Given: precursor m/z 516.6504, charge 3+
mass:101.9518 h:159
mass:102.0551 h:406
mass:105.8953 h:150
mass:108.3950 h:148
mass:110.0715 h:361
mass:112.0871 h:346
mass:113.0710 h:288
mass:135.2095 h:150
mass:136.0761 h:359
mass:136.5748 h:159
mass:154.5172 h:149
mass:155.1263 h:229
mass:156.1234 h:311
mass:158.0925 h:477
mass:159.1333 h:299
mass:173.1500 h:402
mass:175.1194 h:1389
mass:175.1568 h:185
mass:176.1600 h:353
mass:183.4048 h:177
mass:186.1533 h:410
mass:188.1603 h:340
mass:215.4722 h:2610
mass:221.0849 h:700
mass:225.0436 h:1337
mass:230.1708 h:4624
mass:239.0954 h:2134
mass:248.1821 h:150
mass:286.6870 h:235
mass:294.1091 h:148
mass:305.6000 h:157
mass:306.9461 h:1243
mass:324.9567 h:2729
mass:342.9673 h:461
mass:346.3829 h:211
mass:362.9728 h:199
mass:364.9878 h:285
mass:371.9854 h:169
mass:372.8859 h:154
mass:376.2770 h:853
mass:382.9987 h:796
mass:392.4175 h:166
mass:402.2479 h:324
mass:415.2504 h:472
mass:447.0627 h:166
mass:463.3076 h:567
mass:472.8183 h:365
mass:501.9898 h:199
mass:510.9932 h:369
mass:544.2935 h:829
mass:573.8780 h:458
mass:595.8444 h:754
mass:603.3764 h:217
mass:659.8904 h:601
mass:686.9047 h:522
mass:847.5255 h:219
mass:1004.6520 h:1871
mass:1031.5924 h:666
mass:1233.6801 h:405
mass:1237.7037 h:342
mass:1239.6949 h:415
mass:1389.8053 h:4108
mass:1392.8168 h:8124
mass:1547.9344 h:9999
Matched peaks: y(1) +K[+229.1629] (376.2770), y(2) +S (463.3076), y(5) +PSK[+229.1629] (1004.6520), b(2) +[+229.1629]-GQ (415.2504), b(3) +E (544.2935), prec (1547.9344), imm(E) (102.0551), cleaved tag (230.1708)
Best candidate: [+229.1629]-GQEPSK[+229.1629]SK[+229.1629] 0.90
Mods: a TMT 6/10/11-plex tag on the N-terminus, a TMT 6/10/11-plex tag on K6 and a TMT 6/10/11-plex tag on K8; Elemental formula: C59[13C]12H121N14[15N]3O20; Monoisotopic mass: 1546.9287 Da; Mass error: +0.4 ppm; Intensity explained: 33%; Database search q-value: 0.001; Source protein: Nucleosome-remodeling factor subunit BPTF (BPTF, Q12830); Residues: 1326-1333; Protein's organism: Homo sapiens; Residues the ladder does not order: G1-Q2, P4-K6

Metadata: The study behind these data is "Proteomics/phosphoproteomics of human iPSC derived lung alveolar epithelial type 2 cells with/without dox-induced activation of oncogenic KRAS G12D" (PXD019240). Organism(s): Homo sapiens. Recorded for this sample: strain: iPSC line with NKX2-1 GFP and SFTPC tdTomato reporters; material: iPSC-derived alveolar epithelial type 2 cells; genotype: doxycycline-inducible KRAS G12D in AAVS1; extract: whole proteome; tmt mix: doxycycline vs vehicle. The peptides result from digestion with trypsin. Spectra from Q Exactive HF-X. These are deconvoluted peaks, so an ion of higher charge, the precursor included, can appear at its 1+ m/z.